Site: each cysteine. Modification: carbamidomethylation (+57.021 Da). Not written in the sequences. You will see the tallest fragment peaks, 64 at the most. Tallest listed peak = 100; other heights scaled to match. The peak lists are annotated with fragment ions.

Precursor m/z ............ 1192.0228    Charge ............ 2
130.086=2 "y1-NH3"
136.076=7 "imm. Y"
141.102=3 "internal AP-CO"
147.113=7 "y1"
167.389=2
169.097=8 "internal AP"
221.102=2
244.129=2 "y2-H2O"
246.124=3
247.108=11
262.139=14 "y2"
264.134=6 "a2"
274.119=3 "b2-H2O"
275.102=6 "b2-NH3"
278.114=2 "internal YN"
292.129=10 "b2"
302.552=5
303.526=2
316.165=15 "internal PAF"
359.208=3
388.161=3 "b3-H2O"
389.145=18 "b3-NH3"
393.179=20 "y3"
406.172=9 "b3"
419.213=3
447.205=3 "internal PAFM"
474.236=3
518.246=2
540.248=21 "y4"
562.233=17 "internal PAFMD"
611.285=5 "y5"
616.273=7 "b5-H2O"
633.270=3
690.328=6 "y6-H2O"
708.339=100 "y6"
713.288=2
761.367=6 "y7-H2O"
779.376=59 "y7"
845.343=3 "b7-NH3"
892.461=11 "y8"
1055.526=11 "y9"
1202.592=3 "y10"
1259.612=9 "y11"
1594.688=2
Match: QYNLDNNM[Oxidation]DGFYIAPAFMDK, high, 99%
Elemental formula: C106H151N25O34S2 | Monoisotopic mass: 2382.0297 Da | Mass error: +0.6 ppm | Matched intensity: 90% | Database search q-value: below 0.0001 | Protein's organism: Cajanus cajan | Neutral mass: 2382.031 Da

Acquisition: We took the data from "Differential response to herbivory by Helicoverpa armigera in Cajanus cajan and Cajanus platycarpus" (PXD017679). The sample comes from Cajanus cajan. Sample conditions: material: leaf. The sample was digested using trypsin. Mass spectrometer used: Q Exactive HF.